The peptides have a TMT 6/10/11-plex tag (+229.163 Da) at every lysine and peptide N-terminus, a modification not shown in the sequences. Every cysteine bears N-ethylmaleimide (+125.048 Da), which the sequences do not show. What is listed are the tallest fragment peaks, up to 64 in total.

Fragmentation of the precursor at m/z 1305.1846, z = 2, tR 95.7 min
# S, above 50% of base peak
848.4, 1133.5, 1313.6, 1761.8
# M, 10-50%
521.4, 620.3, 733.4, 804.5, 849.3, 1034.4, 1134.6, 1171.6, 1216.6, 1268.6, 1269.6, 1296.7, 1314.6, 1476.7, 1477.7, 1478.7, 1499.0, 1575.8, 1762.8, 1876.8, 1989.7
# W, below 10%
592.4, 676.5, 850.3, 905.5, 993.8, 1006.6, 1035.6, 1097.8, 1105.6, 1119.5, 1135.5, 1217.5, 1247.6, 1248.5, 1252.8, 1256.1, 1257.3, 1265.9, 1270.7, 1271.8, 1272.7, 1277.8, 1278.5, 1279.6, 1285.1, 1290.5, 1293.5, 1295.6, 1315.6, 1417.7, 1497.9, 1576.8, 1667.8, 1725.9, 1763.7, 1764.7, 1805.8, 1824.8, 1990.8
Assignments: b2 at 521.4 | a3 at 592.4 | b3 at 620.3 | y6 at 676.5 | b4 at 733.4 | y7 at 804.5 | b5 at 848.4 | b5 isotope at 849.3 | b6 at 905.5 | a7 at 1006.6 | b7 at 1034.4 | b7 isotope at 1035.6 | a8 at 1105.6 | y10 at 1119.5 | b8 at 1133.5 | b8 isotope at 1134.6 | y11 at 1216.6 | y11 isotope at 1217.5 | a9 at 1268.6 | b9-H2O at 1278.5 | b9-NH3 at 1279.6 | y12-H2O at 1295.6 | b9 at 1296.7 | y12 at 1313.6 | y12 isotope at 1314.6 | y13 at 1476.7 | y13 isotope at 1477.7 | y14 at 1575.8 | y14 isotope at 1576.8 | y16 at 1761.8 | y16 isotope at 1762.8 | b14 at 1805.8 | y17 at 1876.8
Best match: YQVLDGEVYPPSVEQASVLMR
Posterior probability: 0.99
Calculated mass: 2608.3410 Da; Matched intensity: 77%; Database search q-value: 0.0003; Protein match: Prostaglandin G/H synthase 1 (Ptgs1, P22437); Protein positions: 256-276; Protein's organism: Mus musculus; Precursor neutral mass: 2608.355 Da; Order not fixed by the main ion series: Y1-Q2, S12-E14, A16-R21

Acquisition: Material from Mus musculus was analysed. Proteolysis was carried out with trypsin. Note that the data were acquired on LTQ Orbitrap Velos with CID fragmentation. The fragment scans are low resolution (about ±0.5 m/z).